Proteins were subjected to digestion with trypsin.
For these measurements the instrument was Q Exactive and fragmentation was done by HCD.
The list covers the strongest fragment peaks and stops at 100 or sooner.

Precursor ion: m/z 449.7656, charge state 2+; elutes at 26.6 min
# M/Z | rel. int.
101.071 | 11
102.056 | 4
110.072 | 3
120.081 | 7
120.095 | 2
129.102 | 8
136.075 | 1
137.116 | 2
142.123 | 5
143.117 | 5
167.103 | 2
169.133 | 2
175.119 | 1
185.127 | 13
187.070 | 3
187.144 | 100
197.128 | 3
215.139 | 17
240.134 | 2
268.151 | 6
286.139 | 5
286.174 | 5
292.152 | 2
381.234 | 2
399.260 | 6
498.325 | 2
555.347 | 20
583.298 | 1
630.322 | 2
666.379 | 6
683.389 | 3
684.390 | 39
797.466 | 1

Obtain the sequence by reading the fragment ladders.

Neutral precursor mass: 897.517 Da, from m/z 449.7656 at charge 2+.

With water plus a proton (19.018) as the starting point, the y ladder from the C-terminus reads:
y1 185.127: +166.109 = R(+10.01)
y2 286.174: +101.047 = T
y3 399.260: +113.086 = L/I
y4 498.325: +99.065 = V
y5 555.347: +57.022 = G
y6 684.390: +129.043 = E
y7 797.466: +113.076 = L/I
Gap from the last y ion to MH+: 101.06 = T

Record: peptide TLEGVITR[Label:13C(6)15N(4)], matched; mass 897.516 Da, calculated. Telling L from I takes more than these masses.

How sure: very high
Peak assignments: 102.056 is immonium E, 185.127 is y1+, 187.070 is int. EG, 187.144 is a2+, 197.128 is b2-H2O+, 215.139 is b2+, 286.139 is int. EGV, 286.174 is y2+, 399.260 is y3+, 498.325 is y4+, 555.347 is y5+, 666.379 is y6-H2O+, 684.390 is y6+, 797.466 is y7+